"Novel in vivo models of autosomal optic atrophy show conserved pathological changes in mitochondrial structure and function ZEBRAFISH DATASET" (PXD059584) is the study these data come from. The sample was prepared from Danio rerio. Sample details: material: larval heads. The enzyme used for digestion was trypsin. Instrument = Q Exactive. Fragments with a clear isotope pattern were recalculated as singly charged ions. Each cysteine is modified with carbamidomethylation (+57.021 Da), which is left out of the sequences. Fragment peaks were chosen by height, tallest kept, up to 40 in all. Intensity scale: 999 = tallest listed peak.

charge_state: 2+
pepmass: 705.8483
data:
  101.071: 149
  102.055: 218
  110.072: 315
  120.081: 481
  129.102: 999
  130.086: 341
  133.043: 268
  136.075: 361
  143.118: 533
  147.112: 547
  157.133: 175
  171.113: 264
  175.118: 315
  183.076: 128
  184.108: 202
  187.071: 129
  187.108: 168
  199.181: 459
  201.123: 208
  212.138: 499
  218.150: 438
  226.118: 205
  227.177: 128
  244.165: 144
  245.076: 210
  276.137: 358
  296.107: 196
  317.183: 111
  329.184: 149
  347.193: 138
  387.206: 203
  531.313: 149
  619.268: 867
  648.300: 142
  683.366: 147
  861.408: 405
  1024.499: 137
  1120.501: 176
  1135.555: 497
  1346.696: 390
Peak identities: 147.11 (y1 +K), 218.15 (y2 +A), 347.19 (y3 +E), 531.31 (y5 +AL), 1135.56 (y11), 276.14 (b2 +M(ox)K), 129.10 (y1-H2O), 130.09 (y1-NH3), 201.12 (y2-NH3), 329.18 (y3-H2O), 212.14 (b2-CH4SO), 102.06 (imm(E)), 120.08 (imm(F))
Sequences that fit:
* M(ox)KGEAEAFALEAK	strong
PTMs: oxidation on M1
Calculated monoisotopic mass: 1409.6861 Da
Source protein: Flotillin-1b isoform X1 (flot1b, A0AC58HF97)
Species: Danio rerio
Observed mass: 1409.682 Da